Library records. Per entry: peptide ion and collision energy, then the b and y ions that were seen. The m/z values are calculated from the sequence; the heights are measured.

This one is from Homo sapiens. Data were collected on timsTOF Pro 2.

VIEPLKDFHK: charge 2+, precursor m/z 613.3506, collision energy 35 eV
- ion at 284.172, 34.0 y(2)
- ion at 342.202, 13.1 b(3)
- ion at 431.240, 31.7 y(3)
- ion at 439.255, 33.8 b(4)
- ion at 546.267, 41.4 y(4)
- ion at 674.362, 35.1 y(5)
- ion at 787.446, 29.6 y(6)
- ion at 795.461, 24.9 b(7)
- ion at 884.499, 100.0 y(7)
- ion at 1013.541, 29.3 y(8)
- ion at 1079.588, 20.7 b(9)
- ion at 1126.625, 22.0 y(9)

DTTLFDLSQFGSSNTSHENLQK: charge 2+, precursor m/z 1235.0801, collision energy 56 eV
- ion at 431.214, 89.7 b(4)
- ion at 502.298, 100.0 y(4)
- ion at 578.282, 80.2 b(5)
- ion at 631.341, 22.2 y(5)
- ion at 768.400, 63.5 y(6)
- ion at 806.393, 91.3 b(7)
- ion at 1021.484, 90.5 b(9)
- ion at 1157.555, 59.5 y(10)
- ion at 1301.608, 47.6 y(12)
- ion at 1448.676, 70.7 y(13)
- ion at 1576.735, 54.8 y(14)

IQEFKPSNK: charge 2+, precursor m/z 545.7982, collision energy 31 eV
- ion at 348.188, 34.9 y(3)
- ion at 371.193, 22.8 b(3)
- ion at 445.241, 100.0 y(4)
- ion at 573.336, 49.1 y(5)
- ion at 720.404, 55.0 y(6)
- ion at 743.409, 23.9 b(6)
- ion at 830.441, 12.5 b(7)
- ion at 849.446, 16.6 y(7)
- ion at 977.505, 26.6 y(8)

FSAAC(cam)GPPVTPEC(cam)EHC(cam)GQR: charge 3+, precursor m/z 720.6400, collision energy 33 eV
- ion at 306.145, 37.2 b(3)
- ion at 360.199, 29.8 y(3)
- ion at 377.182, 29.8 b(4)
- ion at 473.685, 44.0 y(7) 2+
- ion at 520.230, 19.4 y(4)
- ion at 537.213, 37.5 b(5)
- ion at 538.206, 46.3 y(8) 2+
- ion at 586.732, 47.9 y(9) 2+
- ion at 637.256, 67.6 y(10) 2+
- ion at 657.289, 39.2 y(5)
- ion at 735.317, 83.2 y(12) 2+
- ion at 783.843, 55.0 y(13) 2+
- ion at 786.331, 31.1 y(6)
- ion at 812.354, 100.0 y(14) 2+
- ion at 887.408, 53.4 b(9)
- ion at 892.369, 47.6 y(15) 2+
- ion at 927.888, 21.7 y(16) 2+
- ion at 929.371, 31.7 b(17) 2+
- ion at 946.362, 27.5 y(7)
- ion at 963.406, 34.6 y(17) 2+
- ion at 1006.922, 29.1 y(18) 2+
- ion at 1075.404, 18.8 y(8)
- ion at 1172.457, 13.3 y(9)
- ion at 1273.505, 19.7 y(10)
- ion at 1374.582, 17.5 b(13)

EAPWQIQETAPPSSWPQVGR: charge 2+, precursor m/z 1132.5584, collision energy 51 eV
- ion at 298.140, 57.7 b(3)
- ion at 331.209, 35.7 y(3)
- ion at 484.219, 57.1 b(4)
- ion at 556.320, 100.0 y(5)
- ion at 612.278, 63.8 b(5)
- ion at 725.362, 70.9 b(6)
- ion at 742.399, 42.8 y(6)
- ion at 829.432, 31.6 y(7)
- ion at 853.420, 39.3 b(7)
- ion at 916.464, 39.8 y(8)
- ion at 982.463, 48.5 b(8)
- ion at 1013.516, 11.2 y(9)
- ion at 1083.510, 43.4 b(9)
- ion at 1110.569, 74.5 y(10)
- ion at 1154.548, 32.2 b(10)

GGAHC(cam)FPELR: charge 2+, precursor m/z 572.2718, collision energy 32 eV
- ion at 288.203, 47.4 y(2)
- ion at 323.146, 86.2 b(4)
- ion at 417.246, 82.2 y(3)
- ion at 483.177, 65.1 b(5)
- ion at 514.298, 66.5 y(4)
- ion at 661.367, 98.7 y(5)
- ion at 821.397, 100.0 y(6)
- ion at 856.341, 52.6 b(8)
- ion at 958.456, 58.5 y(7)
- ion at 969.425, 46.7 b(9)

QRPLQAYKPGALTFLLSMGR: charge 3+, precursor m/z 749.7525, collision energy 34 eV
- ion at 363.181, 68.7 y(3)
- ion at 450.213, 40.5 y(4)
- ion at 541.809, 83.4 b(9) 2+
- ion at 563.297, 77.9 y(5)
- ion at 605.838, 100.0 b(11) 2+
- ion at 623.362, 88.3 b(5)
- ion at 631.850, 95.7 y(12) 2+
- ion at 676.381, 71.8 y(6)
- ion at 694.399, 52.1 b(6)
- ion at 712.904, 69.3 b(13) 2+
- ion at 786.438, 62.0 b(14) 2+
- ion at 823.449, 42.9 y(7)
- ion at 857.463, 80.4 b(7)
- ion at 924.497, 39.9 y(8)
- ion at 985.558, 50.9 b(8)
- ion at 1108.618, 39.3 y(10)
- ion at 1165.640, 47.2 y(11)
- ion at 1262.693, 25.8 y(12)

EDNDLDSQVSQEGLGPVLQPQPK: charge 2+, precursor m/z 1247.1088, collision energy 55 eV
- ion at 469.277, 64.6 y(4)
- ion at 474.147, 60.2 b(4)
- ion at 597.336, 82.3 y(5)
- ion at 702.258, 73.4 b(6)
- ion at 710.420, 100.0 y(6)
- ion at 963.562, 99.1 y(9)
- ion at 1016.417, 49.6 b(9)
- ion at 1262.710, 48.7 y(12)
- ion at 1390.769, 50.4 y(13)
- ion at 1477.801, 50.4 y(14)

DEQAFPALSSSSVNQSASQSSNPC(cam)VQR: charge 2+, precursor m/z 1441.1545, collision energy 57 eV
- ion at 303.178, 87.4 y(2)
- ion at 444.173, 50.3 b(4)
- ion at 591.241, 74.9 b(5)
- ion at 659.329, 100.0 y(5)
- ion at 759.331, 52.3 b(7)
- ion at 773.372, 55.6 y(6)
- ion at 860.404, 62.9 y(7)
- ion at 872.415, 17.2 b(8)
- ion at 947.436, 60.3 y(8)
- ion at 959.447, 6.6 b(9)
- ion at 1046.479, 15.9 b(10)
- ion at 1133.511, 51.0 b(11)
- ion at 1220.543, 66.2 b(12)
- ion at 1448.655, 21.9 y(13)

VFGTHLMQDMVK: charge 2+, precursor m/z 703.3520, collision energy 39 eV
- ion at 246.181, 75.3 y(2)
- ion at 377.222, 68.5 y(3)
- ion at 492.249, 79.4 y(4)
- ion at 542.272, 52.7 b(5)
- ion at 620.307, 43.8 y(5)
- ion at 655.356, 56.8 b(6)
- ion at 751.348, 63.0 y(6)
- ion at 786.397, 54.1 b(7)
- ion at 864.432, 100.0 y(7)
- ion at 914.455, 19.2 b(8)
- ion at 1001.491, 58.2 y(8)
- ion at 1029.482, 72.6 b(9)
- ion at 1160.523, 24.0 b(10)
- ion at 1306.628, 17.1 y(11)

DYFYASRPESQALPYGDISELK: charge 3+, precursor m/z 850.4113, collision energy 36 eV
- ion at 426.166, 46.1 b(3)
- ion at 511.264, 76.3 y(9) 2+
- ion at 589.229, 35.2 b(4)
- ion at 589.356, 16.4 y(5)
- ion at 660.266, 40.2 b(5)
- ion at 672.796, 66.7 b(11) 2+
- ion at 708.315, 100.0 b(12) 2+
- ion at 761.404, 32.4 y(7)
- ion at 823.917, 34.7 y(15) 2+
- ion at 981.002, 79.4 y(18) 2+
- ion at 1021.520, 96.3 y(9)
- ion at 1062.534, 79.9 y(19) 2+
- ion at 1216.527, 16.9 b(10)

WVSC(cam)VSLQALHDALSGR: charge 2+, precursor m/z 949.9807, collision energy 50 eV
- ion at 319.172, 100.0 y(3)
- ion at 373.187, 69.5 b(3)
- ion at 432.257, 64.1 y(4)
- ion at 503.294, 50.3 y(5)
- ion at 533.218, 56.9 b(4)
- ion at 618.321, 49.1 y(6)
- ion at 632.286, 76.0 b(5)
- ion at 719.318, 53.9 b(6)
- ion at 755.379, 74.9 y(7)
- ion at 832.402, 48.5 b(7)
- ion at 868.464, 85.6 y(8)
- ion at 939.501, 69.5 y(9)
- ion at 960.461, 44.9 b(8)
- ion at 1067.559, 60.5 y(10)
- ion at 1180.643, 43.1 y(11)
- ion at 1267.675, 35.9 y(12)
- ion at 1281.641, 44.9 b(11)

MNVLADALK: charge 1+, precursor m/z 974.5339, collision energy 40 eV
- ion at 246.091, 50.9 b(2)
- ion at 345.159, 65.5 b(3)
- ion at 517.298, 100.0 y(5)
- ion at 529.280, 78.2 b(5)
- ion at 630.382, 91.5 y(6)
- ion at 644.307, 50.3 b(6)
- ion at 715.344, 48.5 b(7)
- ion at 729.451, 55.2 y(7)
- ion at 828.428, 65.5 b(8)
- ion at 843.493, 80.0 y(8)